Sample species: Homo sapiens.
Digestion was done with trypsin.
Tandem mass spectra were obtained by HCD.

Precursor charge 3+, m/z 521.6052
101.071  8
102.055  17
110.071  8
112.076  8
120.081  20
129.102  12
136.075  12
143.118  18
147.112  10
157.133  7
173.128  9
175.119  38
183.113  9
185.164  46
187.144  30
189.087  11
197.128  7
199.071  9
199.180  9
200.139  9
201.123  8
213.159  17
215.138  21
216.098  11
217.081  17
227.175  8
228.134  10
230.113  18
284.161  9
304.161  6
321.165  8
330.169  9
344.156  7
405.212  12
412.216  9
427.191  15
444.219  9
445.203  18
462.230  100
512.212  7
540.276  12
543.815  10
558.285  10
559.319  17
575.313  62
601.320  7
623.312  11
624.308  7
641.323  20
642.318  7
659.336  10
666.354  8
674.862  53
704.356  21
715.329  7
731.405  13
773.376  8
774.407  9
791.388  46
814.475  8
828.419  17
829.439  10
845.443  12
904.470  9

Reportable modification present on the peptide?
No modifications to list.

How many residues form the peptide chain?
14 residues long.

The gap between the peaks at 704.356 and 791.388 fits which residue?
The gap equals 87.032 and corresponds to serine (S), which has a residue mass of 87.032.

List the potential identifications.
TQNTITISELGTER
Confidence: confident, 99%

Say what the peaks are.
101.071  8 Imm-Q
102.055  17 Imm-E
110.071  8 ?
112.076  8 ?
120.081  20 ?
129.102  12 ?
136.075  12 ?
143.118  18 ?
147.112  10 ?
157.133  7 ?
173.128  9 IS-CO internal
175.119  38 y1
183.113  9 IS-H2O internal
185.164  46 ?
187.144  30 TI-CO internal
189.087  11 SE-CO internal
197.128  7 TI-H2O internal
199.071  9 SE-H2O internal
199.180  9 ?
200.139  9 ?
201.123  8 IS internal
213.159  17 ?
215.138  21 TI internal
216.098  11 NT internal
217.081  17 SE internal
227.175  8 ?
228.134  10 ?
230.113  18 b2
284.161  9 ?
304.161  6 y2
321.165  8 ?
330.169  9 ?
344.156  7 b3
405.212  12 y3
412.216  9 ?
427.191  15 b4-H2O
444.219  9 y4-H2O
445.203  18 b4
462.230  100 y4
512.212  7 ?
540.276  12 b5-H2O
543.815  10 ?
558.285  10 b5
559.319  17 ?
575.313  62 y5
601.320  7 y11-H2O^2
623.312  11 ?
624.308  7 ?
641.323  20 b6-H2O
642.318  7 ?
659.336  10 b6
666.354  8 ?
674.862  53 ?
704.356  21 y6
715.329  7 ?
731.405  13 ?
773.376  8 y7-H2O
774.407  9 ?
791.388  46 y7
814.475  8 ?
828.419  17 ?
829.439  10 ?
845.443  12 ?
904.470  9 y8

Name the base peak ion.
m/z 462.230 corresponds to y4, i.e. the last 4 residues (GTER), charge 1+.

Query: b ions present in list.
b2, b3, b4, b5 and b6.

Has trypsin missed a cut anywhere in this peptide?
Missed sites: 0.

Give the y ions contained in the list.
y1, y2, y3, y4, y5, y6, y7 and y8.